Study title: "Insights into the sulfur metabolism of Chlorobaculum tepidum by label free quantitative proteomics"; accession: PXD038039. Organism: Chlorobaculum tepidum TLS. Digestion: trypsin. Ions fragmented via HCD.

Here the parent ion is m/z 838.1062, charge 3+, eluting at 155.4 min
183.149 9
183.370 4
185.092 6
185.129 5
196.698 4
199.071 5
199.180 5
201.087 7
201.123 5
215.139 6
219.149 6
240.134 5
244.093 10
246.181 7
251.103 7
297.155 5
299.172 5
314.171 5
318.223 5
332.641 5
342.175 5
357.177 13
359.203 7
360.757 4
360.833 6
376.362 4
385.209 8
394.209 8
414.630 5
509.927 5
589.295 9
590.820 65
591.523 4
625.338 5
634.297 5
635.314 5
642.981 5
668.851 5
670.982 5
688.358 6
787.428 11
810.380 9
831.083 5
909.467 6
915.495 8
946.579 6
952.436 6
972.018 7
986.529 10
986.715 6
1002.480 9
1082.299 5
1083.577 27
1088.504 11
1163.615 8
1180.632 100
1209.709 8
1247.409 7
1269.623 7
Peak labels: 359.203 [y3], 589.295 [y5], 688.358 [y6], 787.428 [y7], 915.495 [y8], 986.529 [y9], 1083.577 [y10], 1180.632 [y11], 590.820 [y11 2+], 244.093 [b2], 357.177 [b3], 342.175 [y3-NH3], 385.209 [y7-H2O 2+], 1163.615 [y11-NH3], 1088.504 [b11-H2O], 185.092 [internal SP], 201.123 [internal SI], 297.155 [internal PAQ], 299.172 [internal AQV], 394.209 [internal PPAQ]
Candidate sequences: {"NELGVSASNFSILPPAQVVTESPR": "90%"}
Modifications: none | Share of listed intensity explained: 60% | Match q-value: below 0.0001 | Source protein: HTH cro/C1-type domain-containing protein (CT1997, Q8KB01) | Precursor neutral mass: 2511.297 Da | Residues whose order the peaks leave open: N1-E2, G4-L13, T20-E21, S22-R24